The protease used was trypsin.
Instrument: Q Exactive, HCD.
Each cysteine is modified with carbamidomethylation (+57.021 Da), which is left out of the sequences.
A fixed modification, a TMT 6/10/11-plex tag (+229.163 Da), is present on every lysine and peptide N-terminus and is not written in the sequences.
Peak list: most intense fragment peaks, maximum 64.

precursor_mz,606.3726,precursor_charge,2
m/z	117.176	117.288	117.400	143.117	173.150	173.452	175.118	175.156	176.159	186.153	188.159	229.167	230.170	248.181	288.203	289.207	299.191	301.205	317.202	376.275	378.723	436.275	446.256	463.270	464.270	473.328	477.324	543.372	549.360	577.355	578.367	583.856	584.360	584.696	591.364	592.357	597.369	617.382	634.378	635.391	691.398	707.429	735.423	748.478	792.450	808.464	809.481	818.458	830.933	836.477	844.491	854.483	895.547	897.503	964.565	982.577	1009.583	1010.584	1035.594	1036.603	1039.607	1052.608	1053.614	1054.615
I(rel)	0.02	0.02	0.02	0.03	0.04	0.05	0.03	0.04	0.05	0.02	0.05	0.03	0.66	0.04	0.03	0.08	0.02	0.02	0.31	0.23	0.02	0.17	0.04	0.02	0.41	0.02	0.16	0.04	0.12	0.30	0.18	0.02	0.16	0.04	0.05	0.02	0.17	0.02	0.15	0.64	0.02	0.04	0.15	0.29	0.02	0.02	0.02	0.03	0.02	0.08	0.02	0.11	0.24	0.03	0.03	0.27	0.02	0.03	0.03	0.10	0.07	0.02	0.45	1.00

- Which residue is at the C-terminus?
  K = lysine.

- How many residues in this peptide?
  The peptide has 7 residues.

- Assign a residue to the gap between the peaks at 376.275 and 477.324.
  A gap of 101.049 fits threonine (T), residue mass 101.048.

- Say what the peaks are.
  376.275: y1 +K
477.324: y2 +T
578.367: y3 +T
635.391: y4 +G
748.478: y5 +I
895.547: y6 +F
317.202: b1 +S
464.270: b2 +F
577.355: b3 +I
634.378: b4 +G
735.423: b5 +T
836.477: b6 +T
617.382: y4-18
446.256: b2-18
818.458: b6-18
289.207: a1
436.275: a2
549.360: a3
707.429: a5
597.369: parent-18^2
230.170: whole tag

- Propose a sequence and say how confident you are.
  * SFIGTTK: near certain

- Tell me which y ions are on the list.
  y1, y2, y3, y4, y5 and y6.

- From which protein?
  Adenylosuccinate synthetase, chloroplastic (PURA, Q96529), residues 190 to 196.

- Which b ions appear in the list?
  b1, b2, b3, b4, b5 and b6.